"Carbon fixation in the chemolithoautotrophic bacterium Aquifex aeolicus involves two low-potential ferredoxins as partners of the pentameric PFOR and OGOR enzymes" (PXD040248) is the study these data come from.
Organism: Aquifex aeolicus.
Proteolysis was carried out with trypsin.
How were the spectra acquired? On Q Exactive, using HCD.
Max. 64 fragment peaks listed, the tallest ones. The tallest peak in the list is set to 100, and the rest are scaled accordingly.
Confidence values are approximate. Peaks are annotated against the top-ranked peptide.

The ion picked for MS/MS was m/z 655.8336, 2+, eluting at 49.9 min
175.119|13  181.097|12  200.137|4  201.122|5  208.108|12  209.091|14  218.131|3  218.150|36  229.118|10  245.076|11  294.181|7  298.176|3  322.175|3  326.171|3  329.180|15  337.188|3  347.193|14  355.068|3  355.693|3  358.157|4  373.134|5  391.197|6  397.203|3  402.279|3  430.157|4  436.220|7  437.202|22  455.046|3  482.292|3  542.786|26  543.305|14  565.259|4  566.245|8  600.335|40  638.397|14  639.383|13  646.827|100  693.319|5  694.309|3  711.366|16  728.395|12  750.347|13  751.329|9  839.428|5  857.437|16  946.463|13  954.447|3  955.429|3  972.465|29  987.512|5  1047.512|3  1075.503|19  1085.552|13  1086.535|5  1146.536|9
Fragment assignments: 200.137 = y2-H2O | 201.122 = y2-NH3 | 208.108 = b2-H2O | 209.091 = b2-NH3 | 218.150 = y2 | 229.118 = internal ID | 245.076 = internal DE | 322.175 = b3-NH3 | 326.171 = internal PID | 329.180 = y3-H2O | 347.193 = y3 | 355.693 = y7-H2O^2+ | 373.134 = internal DEQ | 430.157 = internal DEQG | 436.220 = b4-H2O | 437.202 = b4-NH3 | 565.259 = b5-H2O | 566.245 = b5-NH3 | 600.335 = y6 | 646.827 = p-H2O^2+ | 693.319 = b6-H2O | 694.309 = b6-NH3 | 711.366 = y7-NH3 | 728.395 = y7 | 750.347 = b7-H2O | 751.329 = b7-NH3 | 839.428 = y8-H2O | 857.437 = y8 | 946.463 = b9-H2O | 954.447 = y9-H2O | 955.429 = y9-NH3 | 972.465 = y9 | 1075.503 = b10-H2O | 1085.552 = y10 | 1146.536 = b11-H2O
Matches: {"QPIDEQGPVEAK": "firm, 99%"}
Monoisotopic mass: 1309.6514 Da
Precursor error: +1.0 ppm
Intensity explained: 77%
Cleavages seen: 7 of 11
Protein match: ATP synthase subunit beta (atpD, O67828)
Protein positions: 107-118